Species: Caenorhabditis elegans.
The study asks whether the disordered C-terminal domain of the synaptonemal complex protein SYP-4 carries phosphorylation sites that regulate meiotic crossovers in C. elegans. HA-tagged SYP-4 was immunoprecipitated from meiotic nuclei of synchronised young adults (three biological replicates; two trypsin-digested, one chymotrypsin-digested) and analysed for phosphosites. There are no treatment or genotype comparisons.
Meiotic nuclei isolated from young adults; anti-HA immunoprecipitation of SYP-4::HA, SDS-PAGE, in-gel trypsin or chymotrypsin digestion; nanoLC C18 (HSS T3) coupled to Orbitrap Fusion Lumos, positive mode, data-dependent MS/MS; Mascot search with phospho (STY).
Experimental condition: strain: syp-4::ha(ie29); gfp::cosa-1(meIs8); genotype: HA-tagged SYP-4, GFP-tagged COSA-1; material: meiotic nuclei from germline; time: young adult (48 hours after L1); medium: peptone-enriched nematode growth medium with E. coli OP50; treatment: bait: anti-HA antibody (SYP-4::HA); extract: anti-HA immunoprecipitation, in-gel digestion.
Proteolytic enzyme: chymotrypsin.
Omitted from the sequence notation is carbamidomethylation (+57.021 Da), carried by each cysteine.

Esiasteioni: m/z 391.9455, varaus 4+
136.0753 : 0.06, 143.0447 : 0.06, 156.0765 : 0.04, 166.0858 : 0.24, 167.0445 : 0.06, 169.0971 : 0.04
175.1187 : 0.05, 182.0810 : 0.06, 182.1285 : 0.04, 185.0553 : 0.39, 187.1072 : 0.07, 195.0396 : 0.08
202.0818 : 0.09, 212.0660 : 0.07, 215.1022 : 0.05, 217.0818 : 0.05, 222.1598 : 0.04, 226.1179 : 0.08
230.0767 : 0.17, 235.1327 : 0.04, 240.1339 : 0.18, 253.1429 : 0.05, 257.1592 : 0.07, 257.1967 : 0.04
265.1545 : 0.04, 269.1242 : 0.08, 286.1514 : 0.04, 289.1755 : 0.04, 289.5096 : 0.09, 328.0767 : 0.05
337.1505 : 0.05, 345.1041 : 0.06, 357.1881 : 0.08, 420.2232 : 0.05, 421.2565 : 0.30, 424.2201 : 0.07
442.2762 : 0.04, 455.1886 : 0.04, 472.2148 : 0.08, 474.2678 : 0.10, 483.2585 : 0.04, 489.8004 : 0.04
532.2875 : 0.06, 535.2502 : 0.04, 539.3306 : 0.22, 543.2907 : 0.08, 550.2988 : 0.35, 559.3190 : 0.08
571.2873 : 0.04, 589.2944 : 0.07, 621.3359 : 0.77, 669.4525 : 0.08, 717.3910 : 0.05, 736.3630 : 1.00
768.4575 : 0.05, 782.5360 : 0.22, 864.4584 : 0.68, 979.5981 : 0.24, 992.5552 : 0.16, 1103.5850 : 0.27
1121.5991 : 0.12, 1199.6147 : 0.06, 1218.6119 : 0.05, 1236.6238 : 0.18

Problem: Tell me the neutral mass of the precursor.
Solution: 1563.753 Da, found by subtracting 1.00728 from the m/z and multiplying the difference by 4.

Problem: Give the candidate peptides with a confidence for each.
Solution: VDNDEKKDAERVF (firm)

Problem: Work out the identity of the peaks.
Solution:
y1: 166.0858
a2: 187.1072
int. DN-CO: 202.0818
b2: 215.1022
int. DN: 230.0767
int. KK: 257.1967
y2: 265.1545
int. ER: 286.1514
int. DND: 345.1041
int. AER: 357.1881
y3: 421.2565
y7-NH3 2+: 424.2201
int. DAER: 472.2148
y4-H2O: 532.2875
y4: 550.2988
y5: 621.3359
y6: 736.3630
y7: 864.4584
y8: 992.5552
y9-H2O: 1103.5850
y9: 1121.5991
y10-H2O: 1218.6119
y10: 1236.6238

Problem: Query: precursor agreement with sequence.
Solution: Computed m/z 391.9455, giving 0.0 ppm error.

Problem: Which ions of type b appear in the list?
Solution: b2.

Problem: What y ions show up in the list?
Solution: y1, y2, y3, y4, y5, y6, y7, y8, y9 and y10.